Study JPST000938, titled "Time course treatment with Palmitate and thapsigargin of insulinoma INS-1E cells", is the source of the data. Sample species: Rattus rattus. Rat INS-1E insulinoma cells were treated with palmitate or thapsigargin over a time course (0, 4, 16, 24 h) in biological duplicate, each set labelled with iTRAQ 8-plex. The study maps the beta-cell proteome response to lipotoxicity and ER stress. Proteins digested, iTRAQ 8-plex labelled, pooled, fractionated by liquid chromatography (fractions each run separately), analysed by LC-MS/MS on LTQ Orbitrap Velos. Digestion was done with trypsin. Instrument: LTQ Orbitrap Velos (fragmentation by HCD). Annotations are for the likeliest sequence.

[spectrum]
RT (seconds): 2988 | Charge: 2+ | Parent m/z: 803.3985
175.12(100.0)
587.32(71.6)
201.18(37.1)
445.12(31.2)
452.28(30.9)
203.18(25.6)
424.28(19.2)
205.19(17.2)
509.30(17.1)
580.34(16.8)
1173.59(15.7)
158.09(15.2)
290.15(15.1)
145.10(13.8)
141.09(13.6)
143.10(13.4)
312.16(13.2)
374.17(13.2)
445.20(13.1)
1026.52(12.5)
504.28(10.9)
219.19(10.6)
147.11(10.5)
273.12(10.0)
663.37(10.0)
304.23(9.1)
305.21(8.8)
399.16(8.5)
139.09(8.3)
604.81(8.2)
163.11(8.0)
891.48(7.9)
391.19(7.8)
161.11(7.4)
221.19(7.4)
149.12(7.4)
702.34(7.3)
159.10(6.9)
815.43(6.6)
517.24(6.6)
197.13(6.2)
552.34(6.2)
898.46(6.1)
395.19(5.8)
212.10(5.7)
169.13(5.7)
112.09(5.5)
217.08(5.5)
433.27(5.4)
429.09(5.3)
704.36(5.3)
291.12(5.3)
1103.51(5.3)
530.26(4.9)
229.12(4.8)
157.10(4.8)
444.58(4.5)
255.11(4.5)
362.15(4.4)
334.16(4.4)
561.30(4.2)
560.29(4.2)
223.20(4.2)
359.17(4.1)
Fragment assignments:
* 175.12 = y1
* 587.32 = y5-CH4SO
* 452.28 = b1
* 424.28 = a1
* 509.30 = b2
* 580.34 = b3
* 158.09 = y1-NH3
* 290.15 = y2
* 374.17 = y3-NH3
* 504.28 = y4
* 273.12 = y2-NH3
* 663.37 = b4-CH4SO
* 305.21 = tag ion
* 891.48 = b6-CH4SO
* 391.19 = y3
* 702.34 = y6-CH4SO
* 815.43 = y7-CH4SO
* 552.34 = a3
* 112.09 = imm(R-NH3)
Candidate: [iTRAQ8plex]-FGAM[Oxidation]LDM[Oxidation]LTDR (almost certain)
Modified residues: an iTRAQ 8-plex tag on the N-terminus, oxidation on M4 and oxidation on M7
Formula: C61[13C]7H112N17[15N]O22S2
Error: -1.3 ppm
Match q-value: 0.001
From protein: CDP-diacylglycerol--inositol 3-phosphatidyltransferase (Cdipt, P70500)
Protein positions: 63-73
Stretches of unproven order: M4-M7